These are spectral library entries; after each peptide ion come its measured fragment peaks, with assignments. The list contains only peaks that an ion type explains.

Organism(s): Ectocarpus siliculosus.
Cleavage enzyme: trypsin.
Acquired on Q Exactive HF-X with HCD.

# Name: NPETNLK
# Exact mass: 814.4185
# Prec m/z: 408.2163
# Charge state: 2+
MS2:
701.379, int 5 <y6>
604.331, int 18 <y5>
586.319, int 14 <y5-H2O>
555.277, int 4 <int PETNL>
475.289, int 21 <y4>
442.192, int 5 <b4>
399.705, int 4 <parent-NH3++>
374.242, int 9 <y3>
351.195, int 100 <y6++>
342.190, int 15 <y6-H2O++>
324.120, int 4 <b3-NH3>
260.197, int 13 <y2>
227.103, int 8 <int PE>
216.099, int 5 <int TN>
212.103, int 5 <b2>
199.108, int 10 <int PE-CO>
195.077, int 15 <b2-NH3>
184.108, int 8 <a2>
147.113, int 41 <y1>
130.087, int 19 <y1-NH3>
129.103, int 47 <y1-H2O>
102.055, int 4 <imm. E>
87.056, int 22 <a1>
86.097, int 30 <imm. L/I>
84.081, int 18 <imm. K-NH3>
84.045, int 4 <imm. E-H2O>
70.066, int 75 <imm. P>
END
How sure: very high

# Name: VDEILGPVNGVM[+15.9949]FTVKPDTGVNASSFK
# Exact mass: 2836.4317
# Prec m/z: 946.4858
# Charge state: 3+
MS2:
1450.758, int 8 <y14>
1250.637, int 19 <y12>
1191.119, int 32 <y23++>
1134.576, int 77 <y22++>
1126.065, int 11 <y22-NH3++>
1122.542, int 46 <y11>
1106.062, int 41 <y21++>
1102.573, int 32 <y22-CH4SO++>
1074.566, int 22 <y21-CH4SO++ iso1>
1074.060, int 14 <y21-CH4SO++>
1008.502, int 30 <y19++ iso1>
1007.997, int 18 <y19++>
976.511, int 10 <b10-H2O>
950.974, int 12 <y18++>
910.468, int 30 <y9>
892.463, int 12 <y9-H2O>
752.386, int 11 <y7>
471.244, int 14 <int DEIL>
468.245, int 10 <y4>
457.229, int 42 <b4>
429.234, int 22 <a4>
358.160, int 32 <int DEI>
344.145, int 100 <b3>
311.171, int 15 <int PVN>
215.103, int 44 <b2>
END
How sure: very high

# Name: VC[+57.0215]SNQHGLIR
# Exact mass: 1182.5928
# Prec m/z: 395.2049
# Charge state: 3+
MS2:
837.467, int 13 <y7>
723.425, int 23 <y6>
595.370, int 56 <y5>
542.770, int 91 <y9++>
534.258, int 46 <y9-NH3++>
533.767, int 10 <y9-H2O++>
462.755, int 65 <y8++>
458.309, int 88 <y4>
454.243, int 22 <y8-NH3++>
419.240, int 13 <y7++>
401.286, int 11 <y3>
362.113, int 9 <int C[+57.0215]SN>
353.705, int 18 <y6-NH3++>
298.188, int 20 <y5++>
288.202, int 16 <y2>
260.107, int 14 <b2>
248.070, int 13 <int C[+57.0215]S>
232.112, int 12 <a2>
227.176, int 11 <int LI>
220.075, int 14 <int C[+57.0215]S-CO>
202.083, int 9 <int SN>
199.181, int 29 <int LI-CO>
175.119, int 64 <y1>
133.044, int 35 <imm. C(cam)>
110.072, int 42 <imm. H>
101.071, int 23 <imm. Q>
86.097, int 100 <imm. L/I>
84.045, int 13 <imm. Q-NH3>
END
How sure: very high